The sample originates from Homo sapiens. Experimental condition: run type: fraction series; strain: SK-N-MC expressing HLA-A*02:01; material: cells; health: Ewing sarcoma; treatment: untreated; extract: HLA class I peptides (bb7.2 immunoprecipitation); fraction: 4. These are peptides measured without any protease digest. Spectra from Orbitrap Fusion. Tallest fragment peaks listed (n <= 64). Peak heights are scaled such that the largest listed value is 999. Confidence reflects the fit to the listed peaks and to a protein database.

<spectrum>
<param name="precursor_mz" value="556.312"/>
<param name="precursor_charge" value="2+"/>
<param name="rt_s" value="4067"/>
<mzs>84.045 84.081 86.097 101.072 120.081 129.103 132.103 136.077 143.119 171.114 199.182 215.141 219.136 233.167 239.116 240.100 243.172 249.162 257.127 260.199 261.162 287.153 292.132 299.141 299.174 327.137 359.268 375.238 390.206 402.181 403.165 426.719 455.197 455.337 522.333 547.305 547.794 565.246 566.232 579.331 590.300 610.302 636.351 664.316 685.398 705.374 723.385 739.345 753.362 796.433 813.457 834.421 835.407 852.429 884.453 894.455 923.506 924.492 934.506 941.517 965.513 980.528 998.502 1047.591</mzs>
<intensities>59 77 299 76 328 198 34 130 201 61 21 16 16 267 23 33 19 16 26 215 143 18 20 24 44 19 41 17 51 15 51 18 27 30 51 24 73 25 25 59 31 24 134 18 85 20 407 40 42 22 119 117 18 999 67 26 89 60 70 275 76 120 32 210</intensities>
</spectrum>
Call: GLQQYYVKL
Match probability: 99%
Modified residues: none
Elemental formula: C53H82N12O14
Calculated mass: 1110.6073 Da
Matched intensity: 56%
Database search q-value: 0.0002
Precursor neutral mass: 1110.609 Da
Order not shown by the fragments: G1-L2
Assignments:
m/z 852.43: b7
m/z 86.10: imm. L/I
m/z 941.52: y7
m/z 260.20: y2
m/z 143.12: a2
m/z 136.08: imm. Y
m/z 980.53: b8
m/z 813.46: y6
m/z 834.42: b7-H2O
m/z 685.40: y5
m/z 84.08: imm. K-NH3
m/z 101.07: imm. Q
m/z 171.11: b2
m/z 924.49: y7-NH3
m/z 84.05: imm. Q-NH3
m/z 522.33: y4
m/z 299.17: b3
m/z 753.36: b6
m/z 359.27: y3
m/z 132.10: y1
m/z 590.30: b5
m/z 455.20: internal-QYY
m/z 257.13: internal-QQ
m/z 299.14: internal-YY-CO
m/z 547.31: prec-H2O^2+
m/z 796.43: y6-NH3
m/z 292.13: internal-QY
m/z 243.17: y2-NH3
m/z 327.14: internal-YY
m/z 835.41: b7-NH3
Apparently also in the isolation window: FLESGGFRSL/2 at m/z 556.79, with y2 219.14, b2 261.16, y3 375.24, b3 390.21, y5 579.33, y6 636.35, y7 723.39, b8 894.46, y9 965.51